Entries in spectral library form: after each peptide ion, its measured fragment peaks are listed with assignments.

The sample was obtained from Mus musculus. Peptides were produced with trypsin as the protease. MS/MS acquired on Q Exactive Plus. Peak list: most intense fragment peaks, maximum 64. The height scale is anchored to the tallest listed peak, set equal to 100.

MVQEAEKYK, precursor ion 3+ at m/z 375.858
84.045 19 imm(E-H2O)
84.081 42 imm(K-NH3)
86.097 100
87.056 3
88.040 4
101.071 11 imm(Q)
102.055 14 imm(E)
104.046 3
104.053 73 imm(M)
110.072 5
115.087 2
117.102 10
120.081 3
129.102 57 y1-H2O
130.051 2
130.086 22 y1-NH3
136.076 63 imm(Y)
145.097 5
147.113 32 y1
158.100 24
173.093 2
175.119 22
195.076 3
201.087 3
201.124 3
203.121 53 a2
211.108 8
213.087 5
215.138 14
228.134 13
231.116 3 b2
240.135 6
241.082 3
243.135 6
247.108 9
249.159 22
262.152 15
292.166 6 y2-H2O
301.186 9
305.182 6
310.177 17 y2
311.175 3
312.119 3
407.207 16
420.208 5
430.222 3
438.269 13 y3
439.225 10 y7-H2O++
439.719 20 y7-NH3++
444.189 5
473.234 16
474.231 18
492.243 5 int AEKY
518.240 6
536.247 18
567.315 7 y4
586.317 10
637.270 3
638.353 13 y5
713.325 2
749.379 3 y6-H2O
767.392 22 y6
878.430 6 y7-NH3
895.448 3 y7
Conf.: 0.99

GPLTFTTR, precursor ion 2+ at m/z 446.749
70.066 52 imm(P)
72.081 25
73.047 8
84.045 6
84.081 9
86.097 100 imm(L/I)
91.058 9
101.071 4
102.055 4
104.053 5
110.072 7
120.081 55 imm(F)
127.087 52 a2
129.102 13
130.087 5
136.075 28
147.113 10
149.045 4
155.081 70 b2
158.092 4 y1-NH3
159.091 3
167.055 6
169.134 5
175.119 20 y1
183.149 8 int PL-CO
199.181 6
201.123 3
211.143 4 int PL
219.149 6
233.164 28
235.144 7
240.170 4 a3
250.155 4 b3-H2O
261.159 6
263.102 3
268.165 6 b3
276.165 3 y2
333.189 2
341.218 2
342.018 2
343.014 3
351.201 3 b4-H2O
359.028 12
360.028 29
360.192 3
361.026 15
376.185 7
377.216 8 y3
417.220 14
428.246 3
437.742 2 precursor-H2O++
474.293 3
516.289 17
524.282 28 y4
581.305 5
607.316 3 y5-H2O
625.328 60 y5
631.308 27
633.328 4
646.353 3
664.340 3
720.397 7 y6-H2O
738.413 23 y6
778.376 6
Conf.: 0.99